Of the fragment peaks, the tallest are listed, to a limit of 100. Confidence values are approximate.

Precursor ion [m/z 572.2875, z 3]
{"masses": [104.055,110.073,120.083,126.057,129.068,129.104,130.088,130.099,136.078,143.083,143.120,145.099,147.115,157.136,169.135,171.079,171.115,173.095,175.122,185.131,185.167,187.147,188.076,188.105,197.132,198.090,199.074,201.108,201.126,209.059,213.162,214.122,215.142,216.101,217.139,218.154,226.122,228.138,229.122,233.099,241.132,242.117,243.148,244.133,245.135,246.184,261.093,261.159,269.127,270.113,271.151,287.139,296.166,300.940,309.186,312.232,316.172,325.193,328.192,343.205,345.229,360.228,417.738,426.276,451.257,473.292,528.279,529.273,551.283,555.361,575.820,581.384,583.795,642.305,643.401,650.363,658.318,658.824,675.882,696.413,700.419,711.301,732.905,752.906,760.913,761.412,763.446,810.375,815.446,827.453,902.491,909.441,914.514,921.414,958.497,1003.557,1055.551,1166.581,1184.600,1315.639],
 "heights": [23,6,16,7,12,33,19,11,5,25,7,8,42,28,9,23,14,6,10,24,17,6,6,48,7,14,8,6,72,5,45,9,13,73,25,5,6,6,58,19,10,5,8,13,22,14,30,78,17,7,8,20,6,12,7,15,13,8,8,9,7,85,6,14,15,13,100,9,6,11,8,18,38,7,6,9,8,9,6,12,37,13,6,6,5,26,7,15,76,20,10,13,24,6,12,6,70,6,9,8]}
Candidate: NTAIMEPMMDHVVVK, 99%
Modifications: none | Molecular formula: C73H123N19O22S3 | Monoisotopic mass: 1713.8252 Da | Error: +9.0 ppm | Share of listed intensity explained: 36% | Cleavages seen: 11 of 14 | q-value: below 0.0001 | Residues the ladder does not order: N1-T2, H11-V13
Peaks accounted for:
104.055,M immonium
110.073,H immonium
129.104,y1-H2O
130.088,y1-NH3
147.115,y1
188.105,a2
198.090,b2-H2O
199.074,b2-NH3
216.101,b2
246.184,y2
269.127,b3-H2O
270.113,b3-NH3
287.139,b3
316.172,int. AIM
528.279,y9 2+
581.384,y5
583.795,y10-H2O 2+
642.305,b6-H2O
658.318,y11 2+
658.824,y11 2+ 13C
696.413,y6
711.301,int. PMMDHV
827.453,y7
958.497,y8
1055.551,y9
1166.581,y10-H2O
1184.600,y10
1315.639,y11

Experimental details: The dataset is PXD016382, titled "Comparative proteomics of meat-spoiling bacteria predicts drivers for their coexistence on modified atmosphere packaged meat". Peptides were generated by digestion with trypsin. Acquired on Q Exactive HF-X with HCD.